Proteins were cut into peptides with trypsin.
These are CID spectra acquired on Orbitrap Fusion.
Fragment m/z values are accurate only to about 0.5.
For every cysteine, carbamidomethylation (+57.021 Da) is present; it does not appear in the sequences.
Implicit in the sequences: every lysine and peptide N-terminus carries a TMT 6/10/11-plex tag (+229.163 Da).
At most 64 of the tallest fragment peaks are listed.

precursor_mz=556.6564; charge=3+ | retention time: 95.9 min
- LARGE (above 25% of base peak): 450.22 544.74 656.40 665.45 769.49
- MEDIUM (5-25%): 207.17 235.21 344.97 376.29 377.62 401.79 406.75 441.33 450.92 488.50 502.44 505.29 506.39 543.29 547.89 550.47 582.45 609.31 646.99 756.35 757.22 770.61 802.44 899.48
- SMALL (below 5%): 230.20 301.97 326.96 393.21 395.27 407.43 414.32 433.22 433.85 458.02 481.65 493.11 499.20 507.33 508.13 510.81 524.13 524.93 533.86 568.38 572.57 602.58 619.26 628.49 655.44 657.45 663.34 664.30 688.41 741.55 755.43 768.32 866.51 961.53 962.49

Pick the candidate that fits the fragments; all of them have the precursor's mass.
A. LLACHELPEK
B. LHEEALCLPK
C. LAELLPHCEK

It's C: LAELLPHCEK. Totals of matched b and y ions: 8 for A, 4 for B and 16 for C.

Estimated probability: 99%
Peak assignments:
ion	m/z
y1	376.29
y4^2	401.79
b2	414.32
b6^2	433.85
y5-18^2	441.33
y5^2	450.22
b7^2	502.44
y2	505.29
y2+i	506.39
b3	543.29
b8^2	582.45
b9^2	646.99
b4	656.40
b4+i	657.45
y9^2	663.34
y3	665.45
b5	769.49
b5+i	770.61
y4	802.44
b6	866.51
y5	899.48